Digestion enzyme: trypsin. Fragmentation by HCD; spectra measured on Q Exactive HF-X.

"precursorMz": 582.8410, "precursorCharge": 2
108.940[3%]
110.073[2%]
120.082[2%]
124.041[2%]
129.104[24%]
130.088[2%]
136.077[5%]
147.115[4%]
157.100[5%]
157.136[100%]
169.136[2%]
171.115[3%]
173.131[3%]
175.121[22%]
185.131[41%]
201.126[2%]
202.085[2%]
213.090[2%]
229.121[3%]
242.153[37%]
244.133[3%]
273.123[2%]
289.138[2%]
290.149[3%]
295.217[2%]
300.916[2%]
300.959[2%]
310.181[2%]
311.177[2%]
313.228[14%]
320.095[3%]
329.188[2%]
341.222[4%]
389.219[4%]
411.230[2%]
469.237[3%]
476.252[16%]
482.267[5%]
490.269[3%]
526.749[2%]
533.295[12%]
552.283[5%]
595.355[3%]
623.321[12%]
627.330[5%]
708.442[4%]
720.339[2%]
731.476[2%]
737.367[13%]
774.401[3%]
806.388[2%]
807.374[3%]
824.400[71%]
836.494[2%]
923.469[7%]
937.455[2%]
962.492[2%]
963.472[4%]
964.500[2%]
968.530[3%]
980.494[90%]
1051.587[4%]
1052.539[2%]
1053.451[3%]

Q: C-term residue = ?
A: Lysine (K).

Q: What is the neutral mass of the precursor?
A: Neutral mass = 2 × (m/z − 1.00728) = 1163.667 Da.

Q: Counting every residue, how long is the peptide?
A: Length: 11 residues.

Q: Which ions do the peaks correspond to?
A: y1 +K at 147.115; y2 +Y at 310.181; y3 +T at 411.230; y4 +A at 482.267; y5 +I at 595.355; y6 +L at 708.442; y7 +Q at 836.494; y10 +AGS at 1051.587; b2 +LA at 185.131; b3 +G at 242.153; b4 +S at 329.188; y1-H2O at 129.104; y1-NH3 at 130.088; b4-H2O at 311.177; a2 at 157.136; internal GSQ at 273.123; immonium Y at 136.077

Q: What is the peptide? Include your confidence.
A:
  LAGSQLIATYK [firm]
Probably mixed in: AIGVSNFSVDR, 2+, precursor 582.81. Ions: y1 at 175.121; y2 at 290.149; b4 at 341.222; y3 at 389.219; y4 at 476.252; y5 at 623.321; y6 at 737.367; y7 at 824.400; y8 at 923.469; y9 at 980.494